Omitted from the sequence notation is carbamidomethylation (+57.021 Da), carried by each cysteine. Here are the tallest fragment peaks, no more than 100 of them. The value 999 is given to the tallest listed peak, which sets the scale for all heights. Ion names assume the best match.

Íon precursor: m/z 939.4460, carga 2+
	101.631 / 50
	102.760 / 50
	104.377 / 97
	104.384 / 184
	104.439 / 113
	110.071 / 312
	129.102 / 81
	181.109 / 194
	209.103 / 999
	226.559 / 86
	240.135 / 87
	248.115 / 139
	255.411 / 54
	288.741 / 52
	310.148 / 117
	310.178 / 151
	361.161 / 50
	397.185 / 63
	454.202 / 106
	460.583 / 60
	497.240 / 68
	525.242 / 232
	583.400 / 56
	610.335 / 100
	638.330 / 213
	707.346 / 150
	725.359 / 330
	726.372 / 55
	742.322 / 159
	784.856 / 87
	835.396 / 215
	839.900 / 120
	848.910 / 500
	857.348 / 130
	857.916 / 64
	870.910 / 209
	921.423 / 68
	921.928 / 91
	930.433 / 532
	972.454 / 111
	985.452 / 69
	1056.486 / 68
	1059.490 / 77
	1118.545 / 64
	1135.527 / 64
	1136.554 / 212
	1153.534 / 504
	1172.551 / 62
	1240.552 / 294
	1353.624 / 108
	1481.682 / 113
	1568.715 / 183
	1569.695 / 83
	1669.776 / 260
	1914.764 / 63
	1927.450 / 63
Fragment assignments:
* 310.178 = y2
* 742.322 = y6
* 857.348 = y7
* 985.452 = y8
* 1056.486 = y9
* 1153.534 = y10
* 1240.552 = y11
* 1481.682 = y14
* 1669.776 = y16
* 835.396 = y16^2+
* 870.910 = y17^2+
* 209.103 = b2
* 310.148 = b3
* 397.185 = b4
* 454.202 = b5
* 525.242 = b6
* 638.330 = b7
* 725.359 = b8
* 1136.554 = b12
* 1353.624 = b14
* 1568.715 = b16
* 784.856 = b16^2+
* 848.910 = b17^2+
* 1135.527 = y10-18
* 707.346 = b8-18
* 1118.545 = b12-18
* 839.900 = b17-18^2+
* 181.109 = a2
* 610.335 = a7
* 930.433 = precursor-18^2+
* 110.071 = Imm-H
Possible peptides:
* HATSGALSPAKDCGSQKY | secure
PTMs: only the fixed ones; Molecular formula: C78H124N24O28S; Monoisotopic mass: 1876.8738 Da; Precursor mass error: +2.0 ppm; Protein's organism: Homo sapiens

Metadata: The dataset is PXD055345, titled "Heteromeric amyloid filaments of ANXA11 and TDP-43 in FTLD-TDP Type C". The sample was taken from Homo sapiens. Sarkosyl-insoluble filaments were extracted from cortex of individuals with FTLD-TDP Type C and analysed by chymotryptic peptide mass spectrometry. The aim was to identify the proteins that make up the filaments, including ANXA11 together with TDP-43. Runs are STAGE-tip peptide fractions from two individuals. Sample conditions: material: prefrontal cortex, sarkosyl-insoluble filament extract; clinical group: FTLD-TDP type C; extract: sarkosyl-insoluble, chymotrypsin digest; fraction: 4. Enzyme used for proteolysis: chymotrypsin. Spectra from Q Exactive Plus, fragmentation method HCD.